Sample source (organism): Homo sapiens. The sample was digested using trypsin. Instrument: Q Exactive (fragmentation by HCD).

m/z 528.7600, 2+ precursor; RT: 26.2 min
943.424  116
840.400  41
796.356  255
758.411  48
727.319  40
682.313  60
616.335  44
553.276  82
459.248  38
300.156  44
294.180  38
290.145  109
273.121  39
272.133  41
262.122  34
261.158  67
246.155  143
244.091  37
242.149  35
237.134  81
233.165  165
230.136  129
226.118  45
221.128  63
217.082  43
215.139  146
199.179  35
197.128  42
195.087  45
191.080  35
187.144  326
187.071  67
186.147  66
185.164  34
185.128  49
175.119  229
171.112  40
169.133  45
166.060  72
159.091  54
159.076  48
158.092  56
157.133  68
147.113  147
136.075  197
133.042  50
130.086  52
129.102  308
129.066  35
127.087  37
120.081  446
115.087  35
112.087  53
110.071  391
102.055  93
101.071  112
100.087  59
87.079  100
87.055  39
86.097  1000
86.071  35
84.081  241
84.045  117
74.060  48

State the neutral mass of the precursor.
Take the m/z, subtract 1.00728, multiply what remains by 2, and you get 1055.505 Da.

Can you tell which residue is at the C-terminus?
It is arginine (R).

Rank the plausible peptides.
#1 IFNESQYR (almost certain)

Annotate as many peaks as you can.
84.045 = immonium E-H2O | 86.097 = immonium L/I | 87.055 = immonium N | 101.071 = immonium Q | 102.055 = immonium E | 112.087 = immonium R-NH3 | 120.081 = immonium F | 136.075 = immonium Y | 158.092 = y1-NH3 | 175.119 = y1 | 233.165 = a2 | 261.158 = b2 | 553.276 = y4 | 682.313 = y5 | 796.356 = y6 | 943.424 = y7

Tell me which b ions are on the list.
b2.

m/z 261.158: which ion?
That's b2 at m/z 261.158, in other words the first 2 residues (IF), charge 1+.